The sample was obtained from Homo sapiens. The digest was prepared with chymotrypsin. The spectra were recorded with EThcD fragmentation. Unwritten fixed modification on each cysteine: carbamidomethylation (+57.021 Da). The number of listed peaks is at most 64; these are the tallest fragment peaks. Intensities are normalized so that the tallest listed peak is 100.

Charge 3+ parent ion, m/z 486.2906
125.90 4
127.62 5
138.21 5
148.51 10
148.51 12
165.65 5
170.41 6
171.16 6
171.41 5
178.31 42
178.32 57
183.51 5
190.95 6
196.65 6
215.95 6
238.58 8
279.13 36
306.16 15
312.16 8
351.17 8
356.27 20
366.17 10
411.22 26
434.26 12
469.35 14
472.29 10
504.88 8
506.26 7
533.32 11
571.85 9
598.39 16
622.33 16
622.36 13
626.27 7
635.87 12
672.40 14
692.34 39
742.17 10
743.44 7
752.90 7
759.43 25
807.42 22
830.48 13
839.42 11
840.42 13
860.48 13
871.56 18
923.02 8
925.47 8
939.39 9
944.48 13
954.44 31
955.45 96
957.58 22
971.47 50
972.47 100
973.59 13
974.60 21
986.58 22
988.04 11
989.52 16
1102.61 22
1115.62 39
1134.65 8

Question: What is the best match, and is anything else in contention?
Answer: LPKIETMREKVL, 0.99

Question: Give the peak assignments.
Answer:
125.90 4 none
127.62 5 none
138.21 5 none
148.51 10 none
148.51 12 none
165.65 5 none
170.41 6 none
171.16 6 none
171.41 5 none
178.31 42 none
178.32 57 none
183.51 5 none
190.95 6 none
196.65 6 none
215.95 6 none
238.58 8 none
279.13 36 none
306.16 15 none
312.16 8 none
351.17 8 none
356.27 20 c3
366.17 10 none
411.22 26 none
434.26 12 none
469.35 14 c4
472.29 10 z4
504.88 8 none
506.26 7 none
533.32 11 none
571.85 9 none
598.39 16 c5
622.33 16 none
622.36 13 c10++
626.27 7 none
635.87 12 none
672.40 14 none
692.34 39 none
742.17 10 none
743.44 7 none
752.90 7 none
759.43 25 z6
807.42 22 none
830.48 13 c7
839.42 11 none
840.42 13 none
860.48 13 z7
871.56 18 none
923.02 8 none
925.47 8 none
939.39 9 none
944.48 13 none
954.44 31 none
955.45 96 none
957.58 22 none
971.47 50 none
972.47 100 none
973.59 13 none
974.60 21 none
986.58 22 c8
988.04 11 none
989.52 16 z8
1102.61 22 z9
1115.62 39 c9
1134.65 8 none

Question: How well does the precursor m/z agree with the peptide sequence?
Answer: Using the theoretical m/z of 486.2901, one obtains an error of +1.1 ppm.

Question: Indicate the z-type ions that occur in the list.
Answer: z4, z6, z7, z8 and z9.